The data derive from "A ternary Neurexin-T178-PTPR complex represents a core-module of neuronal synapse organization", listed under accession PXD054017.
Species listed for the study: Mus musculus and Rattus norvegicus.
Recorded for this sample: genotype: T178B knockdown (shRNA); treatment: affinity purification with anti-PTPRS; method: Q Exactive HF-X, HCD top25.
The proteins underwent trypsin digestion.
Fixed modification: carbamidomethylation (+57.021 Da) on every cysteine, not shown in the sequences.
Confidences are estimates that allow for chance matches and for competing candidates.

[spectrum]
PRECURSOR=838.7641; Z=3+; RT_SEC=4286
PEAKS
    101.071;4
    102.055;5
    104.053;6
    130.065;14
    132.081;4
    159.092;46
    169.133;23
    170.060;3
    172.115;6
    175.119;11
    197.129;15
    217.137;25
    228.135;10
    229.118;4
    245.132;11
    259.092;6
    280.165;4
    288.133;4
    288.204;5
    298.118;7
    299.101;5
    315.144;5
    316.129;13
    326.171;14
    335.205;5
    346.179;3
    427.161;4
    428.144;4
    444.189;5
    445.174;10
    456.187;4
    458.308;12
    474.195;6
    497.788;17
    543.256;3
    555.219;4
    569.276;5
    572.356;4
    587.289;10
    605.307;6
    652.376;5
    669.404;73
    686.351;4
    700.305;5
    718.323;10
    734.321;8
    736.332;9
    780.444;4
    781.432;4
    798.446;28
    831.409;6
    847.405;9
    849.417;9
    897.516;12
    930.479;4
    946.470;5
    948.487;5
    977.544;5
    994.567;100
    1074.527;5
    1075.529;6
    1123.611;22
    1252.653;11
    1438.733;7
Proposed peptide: MLSATTMIVQWEEPVEPNGLIR
Posterior probability: 0.99
Modifications: none; Error: +1.8 ppm; Intensity explained: 83%; Bonds covered: 15 of 21; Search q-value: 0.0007
Annotated peaks: 101.071 [Imm-Q] | 102.055 [Imm-E] | 104.053 [Imm-M] | 159.092 [Imm-W] | 169.133 [int(PV-CO)] | 175.119 [y1] | 197.129 [int(PV)] | 217.137 [a2] | 228.135 [int(VQ)] | 229.118 [int(VE)] | 245.132 [b2] | 259.092 [int(EE)] | 288.133 [int(WE-CO)] | 288.204 [y2] | 298.118 [int(WE-H2O)] | 315.144 [int(QW)] | 316.129 [int(WE)] | 326.171 [int(EPV)] | 335.205 [y6++] | 346.179 [int(TMI)] | 427.161 [int(WEE-H2O)] | 444.189 [int(QWE)] | 445.174 [int(WEE)] | 458.308 [y4] | 497.788 [y9++] | 543.256 [int(VQWE)] | 572.356 [y5] | 587.289 [b6-H2O] | 652.376 [y6-NH3] | 669.404 [y6] | 718.323 [b7-H2O] | 736.332 [b7] | 798.446 [y7] | 831.409 [b8-H2O] | 849.417 [b8] | 897.516 [y8] | 930.479 [b9-H2O] | 948.487 [b9] | 977.544 [y9-NH3] | 994.567 [y9] | 1123.611 [y10] | 1252.653 [y11] | 1438.733 [y12]